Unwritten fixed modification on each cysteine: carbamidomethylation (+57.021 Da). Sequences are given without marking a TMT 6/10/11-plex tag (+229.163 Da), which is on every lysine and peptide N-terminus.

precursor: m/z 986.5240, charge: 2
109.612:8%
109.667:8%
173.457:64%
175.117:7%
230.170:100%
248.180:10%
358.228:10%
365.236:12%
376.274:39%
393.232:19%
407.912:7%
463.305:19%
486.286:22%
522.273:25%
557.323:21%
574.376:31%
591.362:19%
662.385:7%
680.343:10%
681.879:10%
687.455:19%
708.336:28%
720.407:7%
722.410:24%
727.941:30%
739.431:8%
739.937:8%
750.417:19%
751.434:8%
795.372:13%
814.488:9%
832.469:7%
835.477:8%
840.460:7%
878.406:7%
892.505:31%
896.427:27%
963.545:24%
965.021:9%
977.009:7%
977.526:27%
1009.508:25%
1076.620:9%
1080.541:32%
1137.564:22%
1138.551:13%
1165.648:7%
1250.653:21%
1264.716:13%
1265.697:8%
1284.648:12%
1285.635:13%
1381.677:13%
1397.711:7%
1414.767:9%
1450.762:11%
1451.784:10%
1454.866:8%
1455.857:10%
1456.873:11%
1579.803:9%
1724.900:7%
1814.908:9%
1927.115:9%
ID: YEGESTLAGLMQSK
Reliability: high, 99%
Modified residues: only the fixed ones
Molecular formula: C80[13C]8H144N18[15N]2O28S
Monoisotopic mass: 1971.0389 Da
Mass error: -2.8 ppm
Explained intensity: 55%
Backbone bonds with an ion: 12 of 13
Observed mass: 1971.033 Da
Stretches of unproven order: G3-E4
Fragment ions: tag ion (230.17); a1 (365.24); y1 (376.27); b1 (393.23); y2 (463.31); b2 (522.27); y3 (591.36); a4 (680.34); b4 (708.34); y4 (722.41); b5 (795.37); y5 (835.48); b6-H2O (878.41); y6 (892.51); b6 (896.43); y7 (963.55); prec-H2O++ (977.53); b7 (1009.51); y8 (1076.62); b8 (1080.54); b9 (1137.56); b10 (1250.65); y10 (1264.72); b11 (1381.68); y12 (1450.76); y13 (1579.80)

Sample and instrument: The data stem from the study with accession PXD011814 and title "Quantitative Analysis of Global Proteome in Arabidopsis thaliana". The sample analysed here came from Arabidopsis thaliana. For digestion, trypsin was used. Spectra were recorded on Q Exactive using HCD fragmentation.